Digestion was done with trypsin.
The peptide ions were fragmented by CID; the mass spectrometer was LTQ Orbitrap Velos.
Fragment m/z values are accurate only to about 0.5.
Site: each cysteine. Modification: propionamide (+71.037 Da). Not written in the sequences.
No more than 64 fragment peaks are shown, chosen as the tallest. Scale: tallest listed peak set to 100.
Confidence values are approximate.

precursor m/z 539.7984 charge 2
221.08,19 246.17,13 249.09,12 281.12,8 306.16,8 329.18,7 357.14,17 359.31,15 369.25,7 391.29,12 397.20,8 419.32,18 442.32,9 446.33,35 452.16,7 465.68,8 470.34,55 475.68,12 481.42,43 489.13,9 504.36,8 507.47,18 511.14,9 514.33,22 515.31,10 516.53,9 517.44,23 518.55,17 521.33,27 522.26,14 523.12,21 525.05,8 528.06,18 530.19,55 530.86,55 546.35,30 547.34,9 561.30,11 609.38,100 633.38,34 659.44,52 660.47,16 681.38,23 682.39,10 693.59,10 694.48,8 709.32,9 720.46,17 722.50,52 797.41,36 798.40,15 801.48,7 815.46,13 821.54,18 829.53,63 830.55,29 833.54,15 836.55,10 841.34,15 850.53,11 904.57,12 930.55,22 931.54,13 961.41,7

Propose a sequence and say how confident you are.
GAEVLYSIAR, probability 99%

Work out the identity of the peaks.
y2 246.17
y3 359.31
y4 446.33
y5 609.38
y6 722.50
y7 821.54
b4 357.14
b5 470.34
b6 633.38
b7 720.46
b8 833.54
b9 904.57
b5-H2O 452.16
b8-H2O 815.46
a4 329.18
a5 442.32
precursor-H2O 2+ 530.86

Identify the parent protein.
tRNA (Uracil-5-)-methyltransferase (CD630_04060, Q188J6), residues 291 to 300.